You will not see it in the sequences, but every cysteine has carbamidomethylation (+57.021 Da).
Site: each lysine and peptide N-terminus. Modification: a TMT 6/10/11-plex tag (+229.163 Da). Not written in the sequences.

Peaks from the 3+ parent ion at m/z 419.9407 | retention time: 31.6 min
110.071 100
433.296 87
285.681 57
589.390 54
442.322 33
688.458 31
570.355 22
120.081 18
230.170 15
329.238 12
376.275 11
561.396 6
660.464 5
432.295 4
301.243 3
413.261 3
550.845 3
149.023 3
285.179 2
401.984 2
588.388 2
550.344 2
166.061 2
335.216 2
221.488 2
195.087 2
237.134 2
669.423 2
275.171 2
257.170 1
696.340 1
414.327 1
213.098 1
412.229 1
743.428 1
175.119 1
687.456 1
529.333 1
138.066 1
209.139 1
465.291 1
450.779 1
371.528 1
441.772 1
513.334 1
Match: VLFVHGK [confident]
Mods: only the fixed ones; Formula: C55[13C]8H102N12[15N]2O12; Monoisotopic mass: 1256.8011 Da; Bond coverage: 6 of 6; Source protein: DNA-binding protein (DQK91_21300, A0A6P1ZA31); Observed mass: 1256.800 Da; Order not shown by the fragments: none
Annotation:
110.071 100 "Imm-H"
433.296 87 "y2"
285.681 57 "y3(2+)"
589.390 54 "b3"
442.322 33 "b2"
688.458 31 "b4"
570.355 22 "y3"
120.081 18 "Imm-F"
230.170 15 "whole tag"
329.238 12 "b1"
376.275 11 "y1"
561.396 6 "a3"
660.464 5 "a4"
432.295 4 "n/a"
301.243 3 "a1"
413.261 3 "b5(2+)"
550.845 3 "n/a"
149.023 3 "n/a"
285.179 2 "n/a"
401.984 2 "n/a"
588.388 2 "n/a"
550.344 2 "n/a"
166.061 2 "n/a"
335.216 2 "y4(2+)"
221.488 2 "n/a"
195.087 2 "internal HG"
237.134 2 "internal VH"
669.423 2 "y4"
275.171 2 "n/a"
257.170 1 "n/a"
696.340 1 "n/a"
414.327 1 "a2"
213.098 1 "n/a"
412.229 1 "n/a"
743.428 1 "n/a"
175.119 1 "n/a"
687.456 1 "n/a"
529.333 1 "n/a"
138.066 1 "n/a"
209.139 1 "internal VH-CO"
465.291 1 "y6(2+)"
450.779 1 "n/a"
371.528 1 "n/a"
441.772 1 "b6(2+)"
513.334 1 "n/a"

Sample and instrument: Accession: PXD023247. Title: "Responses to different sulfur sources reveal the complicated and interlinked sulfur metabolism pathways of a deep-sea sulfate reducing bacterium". The sample analysed here came from Oceanidesulfovibrio marinus. The sample: run type: fraction series; strain: CS1; material: cells. The peptides come from proteins digested with trypsin. The fragmentation method was HCD, and the measurements were made on Q Exactive Plus.